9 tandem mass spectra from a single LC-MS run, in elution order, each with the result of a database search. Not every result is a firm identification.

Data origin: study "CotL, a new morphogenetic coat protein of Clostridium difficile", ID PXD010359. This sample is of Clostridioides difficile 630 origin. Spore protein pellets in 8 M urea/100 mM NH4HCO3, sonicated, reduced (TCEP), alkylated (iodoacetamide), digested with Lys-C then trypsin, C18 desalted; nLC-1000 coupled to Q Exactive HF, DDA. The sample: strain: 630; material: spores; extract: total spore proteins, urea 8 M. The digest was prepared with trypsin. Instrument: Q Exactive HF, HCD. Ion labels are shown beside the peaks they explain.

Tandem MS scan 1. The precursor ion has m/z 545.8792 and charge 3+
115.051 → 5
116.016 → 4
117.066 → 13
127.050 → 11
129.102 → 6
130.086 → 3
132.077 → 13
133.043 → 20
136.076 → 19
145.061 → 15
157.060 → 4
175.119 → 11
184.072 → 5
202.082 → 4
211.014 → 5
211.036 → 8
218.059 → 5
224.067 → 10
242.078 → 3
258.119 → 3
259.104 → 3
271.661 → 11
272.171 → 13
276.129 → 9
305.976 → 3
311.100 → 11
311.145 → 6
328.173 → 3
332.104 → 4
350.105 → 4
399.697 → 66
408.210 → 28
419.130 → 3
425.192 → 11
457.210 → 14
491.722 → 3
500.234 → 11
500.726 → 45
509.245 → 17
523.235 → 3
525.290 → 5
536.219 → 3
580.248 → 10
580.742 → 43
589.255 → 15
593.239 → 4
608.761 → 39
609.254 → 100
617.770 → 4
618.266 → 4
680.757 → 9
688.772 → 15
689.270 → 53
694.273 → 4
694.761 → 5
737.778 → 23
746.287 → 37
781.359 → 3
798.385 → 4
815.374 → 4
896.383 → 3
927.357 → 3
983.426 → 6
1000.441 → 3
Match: no peptide assigned
Observed mass: 1634.616 Da

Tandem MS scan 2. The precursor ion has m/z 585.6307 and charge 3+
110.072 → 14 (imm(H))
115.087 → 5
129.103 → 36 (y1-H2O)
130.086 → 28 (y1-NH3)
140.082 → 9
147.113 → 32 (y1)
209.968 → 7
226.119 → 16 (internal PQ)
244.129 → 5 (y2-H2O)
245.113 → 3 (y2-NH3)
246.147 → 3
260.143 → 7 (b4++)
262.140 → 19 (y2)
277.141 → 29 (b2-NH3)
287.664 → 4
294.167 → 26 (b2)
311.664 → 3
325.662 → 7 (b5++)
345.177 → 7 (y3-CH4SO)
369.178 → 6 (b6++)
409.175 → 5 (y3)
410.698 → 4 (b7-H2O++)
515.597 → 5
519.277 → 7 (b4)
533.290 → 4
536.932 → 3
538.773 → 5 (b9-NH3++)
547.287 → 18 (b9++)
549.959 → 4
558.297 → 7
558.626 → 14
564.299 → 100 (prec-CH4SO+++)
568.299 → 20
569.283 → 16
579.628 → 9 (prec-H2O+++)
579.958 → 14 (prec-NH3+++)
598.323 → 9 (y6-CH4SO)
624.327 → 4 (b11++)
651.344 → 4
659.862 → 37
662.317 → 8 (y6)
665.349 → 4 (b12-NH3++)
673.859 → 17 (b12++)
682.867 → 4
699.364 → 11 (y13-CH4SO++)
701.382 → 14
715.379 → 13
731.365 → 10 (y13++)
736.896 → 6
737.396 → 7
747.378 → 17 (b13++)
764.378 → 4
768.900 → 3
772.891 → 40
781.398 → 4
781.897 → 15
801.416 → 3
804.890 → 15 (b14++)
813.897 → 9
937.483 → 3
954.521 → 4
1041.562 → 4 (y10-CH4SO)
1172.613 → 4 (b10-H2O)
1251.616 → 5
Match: HRPQMSTVRPGVM[Oxidation]DK
Assignment confidence: 99%
Precursor error: -0.8 ppm
Organism: Clostridioides difficile
Observed mass: 1753.870 Da
Residues whose order the peaks leave open: H1-R2, P3-Q4, T7-R9, P10-G11

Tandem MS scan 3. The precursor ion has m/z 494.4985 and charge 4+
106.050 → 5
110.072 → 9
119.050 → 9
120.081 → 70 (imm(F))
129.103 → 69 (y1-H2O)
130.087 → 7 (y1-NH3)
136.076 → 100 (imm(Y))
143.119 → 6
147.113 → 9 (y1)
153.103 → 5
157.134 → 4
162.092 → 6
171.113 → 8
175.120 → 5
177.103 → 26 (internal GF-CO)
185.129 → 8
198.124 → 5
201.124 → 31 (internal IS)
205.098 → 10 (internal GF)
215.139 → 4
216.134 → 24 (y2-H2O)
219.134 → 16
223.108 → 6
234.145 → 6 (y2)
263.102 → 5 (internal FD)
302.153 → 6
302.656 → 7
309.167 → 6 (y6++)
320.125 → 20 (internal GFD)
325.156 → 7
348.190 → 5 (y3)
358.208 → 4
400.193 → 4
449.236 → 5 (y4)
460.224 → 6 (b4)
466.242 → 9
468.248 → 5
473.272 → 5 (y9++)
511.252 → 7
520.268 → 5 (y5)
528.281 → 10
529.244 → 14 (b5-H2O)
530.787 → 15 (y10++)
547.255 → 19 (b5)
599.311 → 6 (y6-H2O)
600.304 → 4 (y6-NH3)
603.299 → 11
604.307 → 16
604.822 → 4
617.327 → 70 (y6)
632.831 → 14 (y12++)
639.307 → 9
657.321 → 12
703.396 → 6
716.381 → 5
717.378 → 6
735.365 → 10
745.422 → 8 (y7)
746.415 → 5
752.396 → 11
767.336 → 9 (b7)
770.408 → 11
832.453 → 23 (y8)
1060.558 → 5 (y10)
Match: KMAESYGFDISKPATNSK as its M+1 isotope
Assignment confidence: 99%
Organism: Clostridioides difficile
Observed mass: 1973.965 Da (M+1 peak)
Residues whose order the peaks leave open: K1-E4

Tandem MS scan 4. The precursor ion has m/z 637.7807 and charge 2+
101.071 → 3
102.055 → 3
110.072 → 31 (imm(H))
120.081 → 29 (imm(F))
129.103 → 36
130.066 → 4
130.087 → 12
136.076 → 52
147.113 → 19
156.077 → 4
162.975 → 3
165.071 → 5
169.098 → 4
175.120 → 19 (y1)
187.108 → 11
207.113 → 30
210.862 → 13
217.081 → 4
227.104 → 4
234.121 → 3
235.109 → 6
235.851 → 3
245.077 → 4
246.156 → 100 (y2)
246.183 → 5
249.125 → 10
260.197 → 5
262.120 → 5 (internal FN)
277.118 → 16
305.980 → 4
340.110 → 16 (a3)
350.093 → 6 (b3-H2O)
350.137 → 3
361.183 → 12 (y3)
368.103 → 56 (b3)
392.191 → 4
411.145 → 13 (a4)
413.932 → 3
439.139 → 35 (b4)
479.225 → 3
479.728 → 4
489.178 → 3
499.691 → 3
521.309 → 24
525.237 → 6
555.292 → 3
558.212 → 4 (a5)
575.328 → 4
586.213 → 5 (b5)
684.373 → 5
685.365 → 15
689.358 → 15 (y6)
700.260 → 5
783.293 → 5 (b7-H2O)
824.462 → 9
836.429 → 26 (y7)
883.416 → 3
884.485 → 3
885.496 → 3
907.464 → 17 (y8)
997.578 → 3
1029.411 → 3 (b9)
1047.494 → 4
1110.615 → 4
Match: C[Pyro-carbamidomethyl]SHAFNTLDAR
Assignment confidence: 70%
Observed mass: 1273.547 Da

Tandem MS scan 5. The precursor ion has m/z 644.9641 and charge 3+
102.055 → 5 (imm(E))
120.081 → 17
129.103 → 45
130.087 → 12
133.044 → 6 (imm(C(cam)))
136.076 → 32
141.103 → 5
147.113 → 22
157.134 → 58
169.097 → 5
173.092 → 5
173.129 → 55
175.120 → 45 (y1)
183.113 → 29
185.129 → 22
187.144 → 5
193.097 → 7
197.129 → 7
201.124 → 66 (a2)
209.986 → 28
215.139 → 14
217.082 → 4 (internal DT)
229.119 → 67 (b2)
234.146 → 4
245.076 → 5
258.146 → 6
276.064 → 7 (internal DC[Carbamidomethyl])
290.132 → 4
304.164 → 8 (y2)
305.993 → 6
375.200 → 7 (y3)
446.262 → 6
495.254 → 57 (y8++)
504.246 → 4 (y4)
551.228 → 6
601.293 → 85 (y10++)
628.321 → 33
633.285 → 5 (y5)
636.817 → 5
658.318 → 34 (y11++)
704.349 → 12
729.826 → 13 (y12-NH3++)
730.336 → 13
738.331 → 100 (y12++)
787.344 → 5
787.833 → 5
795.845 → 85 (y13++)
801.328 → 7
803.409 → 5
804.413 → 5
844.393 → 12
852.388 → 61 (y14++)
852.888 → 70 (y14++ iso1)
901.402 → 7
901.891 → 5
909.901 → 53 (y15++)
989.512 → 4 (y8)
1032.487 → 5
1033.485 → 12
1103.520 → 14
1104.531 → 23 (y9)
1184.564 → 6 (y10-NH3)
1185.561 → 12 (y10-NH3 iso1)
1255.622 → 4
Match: LDLDC[Carbamidomethyl]NPDTVREEAER as its M+1 isotope
Assignment confidence: 99%
Organism: Clostridioides difficile
Observed mass: 1931.870 Da (M+1 peak)
Residues whose order the peaks leave open: T9-R11

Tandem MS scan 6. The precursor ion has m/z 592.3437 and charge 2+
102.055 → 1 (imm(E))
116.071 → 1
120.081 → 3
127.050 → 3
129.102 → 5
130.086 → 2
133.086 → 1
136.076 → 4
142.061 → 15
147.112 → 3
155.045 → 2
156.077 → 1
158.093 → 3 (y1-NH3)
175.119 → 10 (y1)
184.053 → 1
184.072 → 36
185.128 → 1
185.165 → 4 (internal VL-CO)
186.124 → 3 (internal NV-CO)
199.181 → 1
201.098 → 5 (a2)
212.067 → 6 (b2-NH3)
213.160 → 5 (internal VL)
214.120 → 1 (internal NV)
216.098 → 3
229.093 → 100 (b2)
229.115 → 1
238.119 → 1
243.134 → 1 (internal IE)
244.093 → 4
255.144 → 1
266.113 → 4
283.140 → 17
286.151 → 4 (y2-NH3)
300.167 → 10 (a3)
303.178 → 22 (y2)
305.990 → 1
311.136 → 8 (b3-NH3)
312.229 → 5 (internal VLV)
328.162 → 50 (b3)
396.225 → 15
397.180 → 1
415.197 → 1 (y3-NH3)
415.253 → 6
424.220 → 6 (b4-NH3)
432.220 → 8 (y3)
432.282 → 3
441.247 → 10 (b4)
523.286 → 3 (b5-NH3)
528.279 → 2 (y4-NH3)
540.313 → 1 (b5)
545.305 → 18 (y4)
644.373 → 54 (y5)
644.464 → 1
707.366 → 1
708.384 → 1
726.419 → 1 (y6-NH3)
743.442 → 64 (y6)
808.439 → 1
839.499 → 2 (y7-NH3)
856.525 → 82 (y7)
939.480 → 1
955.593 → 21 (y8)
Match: [Carbamidomethyl]-GNVLVVIEQR
Assignment confidence: 55%
Observed mass: 1182.673 Da

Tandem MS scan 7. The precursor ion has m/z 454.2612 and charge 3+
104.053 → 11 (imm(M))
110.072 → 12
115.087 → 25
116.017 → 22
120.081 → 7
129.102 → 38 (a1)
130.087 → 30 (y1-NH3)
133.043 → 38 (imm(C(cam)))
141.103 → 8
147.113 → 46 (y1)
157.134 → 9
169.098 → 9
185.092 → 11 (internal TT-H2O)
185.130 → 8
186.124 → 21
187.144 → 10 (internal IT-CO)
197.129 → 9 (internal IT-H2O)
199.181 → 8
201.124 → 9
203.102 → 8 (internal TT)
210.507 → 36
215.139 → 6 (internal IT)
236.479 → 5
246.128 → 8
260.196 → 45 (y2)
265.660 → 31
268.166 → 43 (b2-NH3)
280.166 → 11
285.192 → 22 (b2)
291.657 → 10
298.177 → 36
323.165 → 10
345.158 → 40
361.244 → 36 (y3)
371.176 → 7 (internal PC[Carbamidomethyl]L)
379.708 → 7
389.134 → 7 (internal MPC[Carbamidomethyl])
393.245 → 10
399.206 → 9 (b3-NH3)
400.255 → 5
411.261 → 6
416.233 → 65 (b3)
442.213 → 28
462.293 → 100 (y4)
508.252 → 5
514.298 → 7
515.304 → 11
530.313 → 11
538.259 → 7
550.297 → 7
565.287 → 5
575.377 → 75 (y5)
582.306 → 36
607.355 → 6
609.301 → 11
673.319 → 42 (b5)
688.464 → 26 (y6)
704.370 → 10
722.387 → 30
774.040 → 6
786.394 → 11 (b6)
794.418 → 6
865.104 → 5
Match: [Carbamidomethyl]-VKMPC[Carbamidomethyl]LITTLK
Assignment confidence: 50%
Next best: VK[Carbamidomethyl]MPC[Carbamidomethyl]LITTLK (prob. 20%)
Observed mass: 1359.762 Da

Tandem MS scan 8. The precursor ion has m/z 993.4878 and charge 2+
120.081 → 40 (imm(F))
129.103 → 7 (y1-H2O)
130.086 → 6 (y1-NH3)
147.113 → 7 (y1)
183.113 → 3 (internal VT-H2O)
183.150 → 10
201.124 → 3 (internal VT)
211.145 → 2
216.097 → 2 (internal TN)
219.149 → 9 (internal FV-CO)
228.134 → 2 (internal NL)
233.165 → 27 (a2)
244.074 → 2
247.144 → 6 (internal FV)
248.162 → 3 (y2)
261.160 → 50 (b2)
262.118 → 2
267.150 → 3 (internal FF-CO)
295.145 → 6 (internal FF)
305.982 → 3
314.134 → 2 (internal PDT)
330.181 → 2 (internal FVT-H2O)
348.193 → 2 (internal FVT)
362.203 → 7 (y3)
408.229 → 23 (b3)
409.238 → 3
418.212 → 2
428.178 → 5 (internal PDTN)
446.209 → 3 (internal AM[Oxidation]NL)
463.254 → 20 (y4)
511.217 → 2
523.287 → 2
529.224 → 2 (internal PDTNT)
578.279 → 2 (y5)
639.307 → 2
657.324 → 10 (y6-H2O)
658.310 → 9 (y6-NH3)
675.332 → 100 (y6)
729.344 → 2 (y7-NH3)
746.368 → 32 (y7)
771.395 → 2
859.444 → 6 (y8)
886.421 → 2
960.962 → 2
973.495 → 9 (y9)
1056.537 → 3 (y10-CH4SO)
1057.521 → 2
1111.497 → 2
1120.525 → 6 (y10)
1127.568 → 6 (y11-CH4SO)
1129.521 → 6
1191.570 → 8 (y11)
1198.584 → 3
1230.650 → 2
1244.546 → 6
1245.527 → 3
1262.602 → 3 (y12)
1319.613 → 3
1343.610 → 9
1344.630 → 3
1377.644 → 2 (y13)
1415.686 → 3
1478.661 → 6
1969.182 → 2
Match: LFFVTDAAM[Oxidation]NLAPDTNTK as its M+1 isotope
Assignment confidence: 99%
Organism: Clostridioides difficile
Observed mass: 1984.961 Da (M+1 peak)
Residues whose order the peaks leave open: L1-F2, V4-T5

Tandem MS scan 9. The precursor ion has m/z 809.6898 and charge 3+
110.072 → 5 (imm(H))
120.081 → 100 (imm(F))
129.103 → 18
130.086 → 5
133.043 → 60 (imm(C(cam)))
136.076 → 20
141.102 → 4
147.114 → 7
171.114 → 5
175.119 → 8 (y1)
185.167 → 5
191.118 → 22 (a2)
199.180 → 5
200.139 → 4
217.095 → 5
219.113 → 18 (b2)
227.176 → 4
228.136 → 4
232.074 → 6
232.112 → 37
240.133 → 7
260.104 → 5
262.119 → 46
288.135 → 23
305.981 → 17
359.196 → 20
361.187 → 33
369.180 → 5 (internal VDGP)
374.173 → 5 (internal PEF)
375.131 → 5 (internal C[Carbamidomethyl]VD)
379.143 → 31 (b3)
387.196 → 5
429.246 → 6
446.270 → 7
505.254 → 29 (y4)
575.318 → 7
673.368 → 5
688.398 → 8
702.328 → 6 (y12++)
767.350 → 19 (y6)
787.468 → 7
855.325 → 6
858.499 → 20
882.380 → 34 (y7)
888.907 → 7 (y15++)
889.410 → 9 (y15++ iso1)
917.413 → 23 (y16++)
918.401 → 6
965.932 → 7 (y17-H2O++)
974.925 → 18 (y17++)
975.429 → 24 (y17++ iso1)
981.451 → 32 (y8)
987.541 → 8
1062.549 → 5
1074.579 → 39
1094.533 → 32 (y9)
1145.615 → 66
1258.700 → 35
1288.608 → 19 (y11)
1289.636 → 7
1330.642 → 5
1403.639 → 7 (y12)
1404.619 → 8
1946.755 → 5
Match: FAC[Carbamidomethyl]VDGPEFDGHLVDFDQAMR as its M+1 isotope
Assignment confidence: 99%
Organism: Clostridioides difficile
Observed mass: 2426.048 Da (M+1 peak)
Residues whose order the peaks leave open: F1-A2, P7-F9, G11-H12, F16-D17, Q18-M20